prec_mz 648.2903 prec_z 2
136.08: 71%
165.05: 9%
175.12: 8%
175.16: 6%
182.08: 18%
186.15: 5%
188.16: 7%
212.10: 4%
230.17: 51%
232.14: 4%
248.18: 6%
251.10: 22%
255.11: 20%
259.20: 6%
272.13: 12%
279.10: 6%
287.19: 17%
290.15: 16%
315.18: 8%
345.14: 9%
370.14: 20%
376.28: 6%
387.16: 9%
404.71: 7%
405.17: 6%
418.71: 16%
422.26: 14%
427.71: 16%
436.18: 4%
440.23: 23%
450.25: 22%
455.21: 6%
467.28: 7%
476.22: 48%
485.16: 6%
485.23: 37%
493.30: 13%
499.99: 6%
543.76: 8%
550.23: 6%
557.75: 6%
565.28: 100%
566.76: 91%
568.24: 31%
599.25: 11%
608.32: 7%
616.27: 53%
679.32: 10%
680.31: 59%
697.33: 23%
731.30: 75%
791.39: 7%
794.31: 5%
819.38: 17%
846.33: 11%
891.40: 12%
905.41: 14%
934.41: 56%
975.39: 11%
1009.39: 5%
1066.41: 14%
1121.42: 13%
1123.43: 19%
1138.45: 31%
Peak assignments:
- y1 +Y, 182.08
- y2 +Y, 345.14
- y4 +RD, 616.27
- y5 +D, 731.30
- y6 +D, 846.33
- y7 +Y, 1009.39
- b1 +[TMT6plex]-G, 287.19
- b2 +Y, 450.25
- b3 +D, 565.28
- b4 +D, 680.31
- b5++ +R, 418.71
- b6++ +D, 476.22
- b7++ +Y, 557.75
- y4-NH3, 599.25
- b5-NH3, 819.38
- b6-NH3, 934.41
- a1, 259.20
- a2, 422.26
- int YD-CO, 251.10
- int DR, 272.13
- int YD, 279.10
- int DDR, 387.16
- int YDDR, 550.23
- immonium Y, 136.08
- cleaved tag, 230.17
Proposed sequence: [TMT6plex]-GYDDRDYY
Confidence: confident
Other contenders: none close
Modifications: a TMT 6/10/11-plex tag on the N-terminus
Mass error: -0.6 ppm
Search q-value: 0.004
Source protein: Transformer-2 protein homolog beta (Tra2b, P62996)
Residues: 229-236
Organism: Mus musculus
Specificity: one end was not made by the enzyme

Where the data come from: Sample species: Mus musculus. Organ cryosections UV-crosslinked (254 nm) or not, lysed, poly(A) RNPs captured on LNA2.T beads and RNase-eluted; SP3 digestion, TMT10plex labelling, high-pH fractionation; nano-LC C18 on Orbitrap Fusion Lumos, positive DDA. Recorded for this sample: strain: C57BL/6J; genotype: wild type. The enzyme used for digestion was trypsin. The mass spectrometer was Orbitrap Fusion Lumos.